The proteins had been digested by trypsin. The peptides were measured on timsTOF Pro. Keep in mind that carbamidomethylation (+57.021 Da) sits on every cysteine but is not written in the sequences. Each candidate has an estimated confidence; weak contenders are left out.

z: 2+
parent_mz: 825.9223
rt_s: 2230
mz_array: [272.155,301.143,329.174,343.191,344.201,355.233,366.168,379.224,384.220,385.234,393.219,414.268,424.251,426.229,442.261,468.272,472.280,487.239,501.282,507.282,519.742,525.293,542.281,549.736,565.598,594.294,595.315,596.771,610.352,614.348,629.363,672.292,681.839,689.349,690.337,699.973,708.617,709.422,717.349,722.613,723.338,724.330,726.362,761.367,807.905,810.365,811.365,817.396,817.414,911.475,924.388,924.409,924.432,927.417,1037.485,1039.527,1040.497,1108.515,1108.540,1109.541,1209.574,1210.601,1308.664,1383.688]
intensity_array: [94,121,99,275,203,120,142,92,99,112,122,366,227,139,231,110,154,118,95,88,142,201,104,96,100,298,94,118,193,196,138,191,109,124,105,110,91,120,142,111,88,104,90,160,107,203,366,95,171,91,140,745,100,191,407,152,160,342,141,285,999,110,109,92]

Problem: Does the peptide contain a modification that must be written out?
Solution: No, none to report.

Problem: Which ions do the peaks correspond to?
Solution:
y3 393.219
y5 594.294
y6 723.338
y7 810.365
y8 924.409
y9 1037.485
y10 1108.540
y11 1209.574
y12 1308.664
y13^2 690.337
b3 272.155
b4 343.191
b5 442.261
b7 614.348
y11-NH3^2 596.771
y13-NH3^2 681.839
y14-NH3^2 717.349
b5-H2O 424.251
b6-H2O 525.293
b8-H2O 709.422
b10-NH3 911.475
b11-H2O 1039.527
b11-NH3 1040.497
a5 414.268
prec-NH3^2 817.414

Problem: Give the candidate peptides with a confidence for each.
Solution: LSAAVTALNSESNFAR
Estimated probability: 0.99

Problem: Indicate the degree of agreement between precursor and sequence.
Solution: Against the calculated m/z of 825.9259, the error is -4.4 ppm.

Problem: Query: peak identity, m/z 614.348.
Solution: Ion b7 is the peak at m/z 614.348: the first 7 residues (LSAAVTA), charge 1+.

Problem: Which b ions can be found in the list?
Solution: b3, b4, b5 and b7.

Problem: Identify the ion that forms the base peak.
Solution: The identity of the m/z 1209.574 peak is y11: the last 11 residues (TALNSESNFAR), charge 1+.